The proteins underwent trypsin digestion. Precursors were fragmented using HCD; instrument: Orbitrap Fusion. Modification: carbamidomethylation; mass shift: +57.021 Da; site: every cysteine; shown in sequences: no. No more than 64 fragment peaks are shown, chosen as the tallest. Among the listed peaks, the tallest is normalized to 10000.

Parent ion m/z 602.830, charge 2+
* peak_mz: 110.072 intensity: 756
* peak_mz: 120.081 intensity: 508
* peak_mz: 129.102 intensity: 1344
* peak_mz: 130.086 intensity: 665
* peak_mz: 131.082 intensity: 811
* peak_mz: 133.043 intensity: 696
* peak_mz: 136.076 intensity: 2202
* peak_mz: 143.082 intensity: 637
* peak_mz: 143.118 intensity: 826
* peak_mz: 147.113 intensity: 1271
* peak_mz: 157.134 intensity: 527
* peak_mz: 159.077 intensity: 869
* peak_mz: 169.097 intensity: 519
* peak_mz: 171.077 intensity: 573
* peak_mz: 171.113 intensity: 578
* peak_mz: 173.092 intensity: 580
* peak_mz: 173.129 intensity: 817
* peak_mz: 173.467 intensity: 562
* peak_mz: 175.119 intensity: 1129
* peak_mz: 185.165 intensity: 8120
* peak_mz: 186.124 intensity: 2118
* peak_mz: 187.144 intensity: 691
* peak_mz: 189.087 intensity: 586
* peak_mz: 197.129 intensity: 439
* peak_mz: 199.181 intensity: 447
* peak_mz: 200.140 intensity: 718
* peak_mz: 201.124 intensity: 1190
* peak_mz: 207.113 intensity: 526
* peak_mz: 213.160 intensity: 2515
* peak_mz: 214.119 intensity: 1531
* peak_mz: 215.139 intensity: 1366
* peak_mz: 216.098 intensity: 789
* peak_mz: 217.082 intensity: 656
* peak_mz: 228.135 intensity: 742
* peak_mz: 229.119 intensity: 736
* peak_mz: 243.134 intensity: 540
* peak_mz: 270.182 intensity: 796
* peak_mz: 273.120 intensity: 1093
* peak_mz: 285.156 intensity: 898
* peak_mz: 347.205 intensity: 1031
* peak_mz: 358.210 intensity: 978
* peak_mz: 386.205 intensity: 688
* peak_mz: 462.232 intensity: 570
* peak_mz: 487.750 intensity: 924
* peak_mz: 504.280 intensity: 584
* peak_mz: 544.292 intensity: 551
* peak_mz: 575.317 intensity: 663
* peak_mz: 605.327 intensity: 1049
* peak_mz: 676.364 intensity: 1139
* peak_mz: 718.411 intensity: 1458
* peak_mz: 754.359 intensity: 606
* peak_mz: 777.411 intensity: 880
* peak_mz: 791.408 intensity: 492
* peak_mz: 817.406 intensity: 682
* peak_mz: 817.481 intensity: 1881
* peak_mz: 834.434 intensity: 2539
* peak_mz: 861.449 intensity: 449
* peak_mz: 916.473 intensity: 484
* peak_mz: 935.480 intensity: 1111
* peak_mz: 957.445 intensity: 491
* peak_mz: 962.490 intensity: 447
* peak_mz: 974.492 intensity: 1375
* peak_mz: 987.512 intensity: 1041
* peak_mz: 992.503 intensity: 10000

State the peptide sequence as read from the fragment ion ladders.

Since the precursor at m/z 602.830 has charge 2+, its neutral mass is 1203.645 Da.

Series: y; read from: C-terminus; start: water plus a proton (19.018):
y1 175.119: +156.101 = R
y3 347.205: +172.086 = a gap that may be A + T (this step gives no order)
y4 462.232: +115.027 = D
y5 575.317: +113.085 = L/I
y6 676.364: +101.047 = T
y7 777.411: +101.047 = T
y8 834.434: +57.023 = G
y9 935.480: +101.046 = T
y10 992.503: +57.023 = G
Last y ion to MH+: 212.15 = a gap that may be L/I + V (this step gives no order)

In the b series, reading runs from the N-terminus and begins at a proton (1.007):
b2 213.160: +212.153 = a gap that may be L/I + V (this step gives no order)
b3 270.182: +57.022 = G

These steps get as far as [212.153 Da]GTGTTLD[172.086 Da]R, leaving the gaps open. Leu and Ile weigh the same, so both are written L.

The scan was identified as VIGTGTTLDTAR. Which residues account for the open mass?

VI weighs 212.152, for the gap of 212.153.
TA weighs 172.085, for the gap of 172.086.
Total: 1203.646 Da calculated, 1203.645 Da from the precursor.

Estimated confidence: almost certain, 99%
Annotated peaks: int. IG-CO at 143.118, int. IG at 171.113, int. TA at 173.092, y1 at 175.119, a2 at 185.165, int. TL-CO at 187.144, int. DT-CO at 189.087, int. TL-H2O at 197.129, int. LD-CO at 201.124, b2 at 213.160, int. TL at 215.139, int. DT at 217.082, int. LD at 229.119, b3 at 270.182, y3 at 347.205, y4 at 462.232, y10-H2O(2+) at 487.750, y11-H2O(2+) at 544.292, y5 at 575.317, y6 at 676.364, y7 at 777.411, y8-NH3 at 817.406, y8 at 834.434, y9 at 935.480, y10-H2O at 974.492, y10 at 992.503
Probable co-eluting peptide: SAGGIVLTGSAAAK, 2+, precursor 601.84. Ions: y1 at 147.113, b2 at 159.077, b3 at 216.098, b4 at 273.120, b5 at 386.205, y6 at 504.280, y7 at 605.327, y8 at 718.411, y9 at 817.481